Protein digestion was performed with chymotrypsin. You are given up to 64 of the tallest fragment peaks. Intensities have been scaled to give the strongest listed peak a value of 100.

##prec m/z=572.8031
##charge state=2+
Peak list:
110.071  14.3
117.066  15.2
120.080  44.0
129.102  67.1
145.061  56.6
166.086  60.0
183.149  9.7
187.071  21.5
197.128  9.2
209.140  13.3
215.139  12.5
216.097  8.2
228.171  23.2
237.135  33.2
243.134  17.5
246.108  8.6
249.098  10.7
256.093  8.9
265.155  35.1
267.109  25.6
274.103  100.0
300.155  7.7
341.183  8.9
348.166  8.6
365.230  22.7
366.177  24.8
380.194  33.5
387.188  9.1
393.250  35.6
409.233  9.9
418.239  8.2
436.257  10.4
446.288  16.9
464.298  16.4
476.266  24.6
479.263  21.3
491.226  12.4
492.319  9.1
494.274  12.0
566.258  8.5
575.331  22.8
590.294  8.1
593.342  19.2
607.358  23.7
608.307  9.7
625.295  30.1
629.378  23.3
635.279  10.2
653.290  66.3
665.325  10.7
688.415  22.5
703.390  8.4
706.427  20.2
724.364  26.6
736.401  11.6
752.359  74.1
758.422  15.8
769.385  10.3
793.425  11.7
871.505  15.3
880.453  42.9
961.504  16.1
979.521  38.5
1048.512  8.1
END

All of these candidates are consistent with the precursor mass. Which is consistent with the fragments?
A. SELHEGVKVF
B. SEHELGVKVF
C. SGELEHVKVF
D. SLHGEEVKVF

C; SGELEHVKVF. Counting the matched b and y ions gives 8 for A, 8 for B, 15 for C and 8 for D.

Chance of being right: 0.99
Peak labels: 110.071 immonium H, 117.066 a2+, 120.080 immonium F, 145.061 b2+, 166.086 y1+, 187.071 internal-GE, 209.140 internal-HV-CO, 215.139 internal-EL-CO, 228.171 internal-VK, 237.135 internal-HV, 243.134 internal-EL, 246.108 a3+, 249.098 internal-EH-H2O, 256.093 b3-H2O+, 265.155 y2+, 267.109 internal-EH, 274.103 b3+, 300.155 internal-GEL, 348.166 internal-EHV-H2O, 365.230 internal-HVK, 366.177 internal-EHV, 380.194 internal-LEH, 387.188 b4+, 393.250 y3+, 436.257 y7++, 464.298 internal-HVKV, 479.263 internal-LEHV, 492.319 y4+, 494.274 internal-EHVK, 625.295 a6+, 629.378 y5+, 635.279 b6-H2O+, 653.290 b6+, 724.364 a7+, 752.359 b7+, 758.422 y6+, 871.505 y7+, 880.453 b8+, 961.504 b9-H2O+, 979.521 b9+